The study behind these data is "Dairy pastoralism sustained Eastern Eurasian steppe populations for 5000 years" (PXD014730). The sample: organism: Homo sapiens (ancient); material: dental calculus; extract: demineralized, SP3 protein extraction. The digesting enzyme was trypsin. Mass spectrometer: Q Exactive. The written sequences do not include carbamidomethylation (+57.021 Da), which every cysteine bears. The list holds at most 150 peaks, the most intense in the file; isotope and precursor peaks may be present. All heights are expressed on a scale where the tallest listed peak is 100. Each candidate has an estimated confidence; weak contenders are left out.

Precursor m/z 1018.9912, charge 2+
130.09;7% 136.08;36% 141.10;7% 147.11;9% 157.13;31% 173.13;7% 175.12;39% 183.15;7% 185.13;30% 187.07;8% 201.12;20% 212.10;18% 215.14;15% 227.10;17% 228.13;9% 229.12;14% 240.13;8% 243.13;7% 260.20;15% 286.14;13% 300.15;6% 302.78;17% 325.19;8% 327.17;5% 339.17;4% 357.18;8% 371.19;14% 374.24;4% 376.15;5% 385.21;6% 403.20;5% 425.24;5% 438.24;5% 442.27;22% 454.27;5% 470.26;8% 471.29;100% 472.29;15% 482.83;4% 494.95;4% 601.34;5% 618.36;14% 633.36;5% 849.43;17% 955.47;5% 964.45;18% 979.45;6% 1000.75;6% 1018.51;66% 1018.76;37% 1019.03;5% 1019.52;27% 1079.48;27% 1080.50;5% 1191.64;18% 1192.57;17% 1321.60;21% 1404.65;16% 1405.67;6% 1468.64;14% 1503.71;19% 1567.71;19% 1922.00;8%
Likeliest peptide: ALEGVVM[Oxidation]ELDDCAFPNLK
Certainty: near certain, 99%
Calculated monoisotopic mass: 2035.9595 Da; Explained intensity: 62%; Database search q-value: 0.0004; Measured neutral mass: 2035.968 Da
Fragment annotation:
- 130.09: y(1)-NH3
- 147.11: y(1)
- 157.13: a(2)
- 185.13: b(2)
- 187.07: internal-EG
- 201.12: internal-LD-CO
- 212.10: internal-PN
- 215.14: internal-LE-CO
- 228.13: internal-NL
- 229.12: internal-LD
- 243.13: internal-LE
- 260.20: y(2)
- 286.14: internal-EGV
- 300.15: internal-LEG
- 325.19: internal-PNL
- 371.19: b(4)
- 374.24: y(3)
- 376.15: internal-VM[Oxidation]E
- 385.21: internal-EGVV
- 403.20: internal-GVVM[Oxidation]
- 442.27: a(5)
- 454.27: y(4)-NH3
- 470.26: b(5)
- 471.29: y(4)
- 472.29: y(4) 13C
- 601.34: y(5)-NH3
- 618.36: y(5)
- 849.43: y(7)
- 964.45: y(8)
- 1079.48: y(9)
- 1080.50: y(9) 13C
- 1192.57: y(10)
- 1321.60: y(11)
- 1404.65: y(12)-CH4SO
- 1468.64: y(12)
- 1503.71: y(13)-CH4SO
- 1567.71: y(13)